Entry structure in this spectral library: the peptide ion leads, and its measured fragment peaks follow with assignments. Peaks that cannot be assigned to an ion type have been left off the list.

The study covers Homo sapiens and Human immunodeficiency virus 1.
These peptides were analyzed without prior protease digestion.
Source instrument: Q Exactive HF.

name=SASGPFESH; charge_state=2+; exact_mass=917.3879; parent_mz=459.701
70.065 -- 0.32 (imm P)
110.071 -- 0.13 (imm H)
120.081 -- 0.11 (imm F)
131.082 -- 1.00 (a2)
145.061 -- 0.07 (int(SG))
156.077 -- 0.20 (y1)
159.076 -- 0.65 (b2)
228.098 -- 0.05 (b3-H2O)
243.109 -- 0.24 (y2)
246.109 -- 0.06 (b3)
285.119 -- 0.08 (b4-H2O)
372.151 -- 0.10 (y3)
519.220 -- 0.13 (y4)
616.273 -- 0.77 (y5)
673.294 -- 0.19 (y6)
742.316 -- 0.12 (y7-H2O)
760.326 -- 0.11 (y7)
$$$$
P(correct): 99%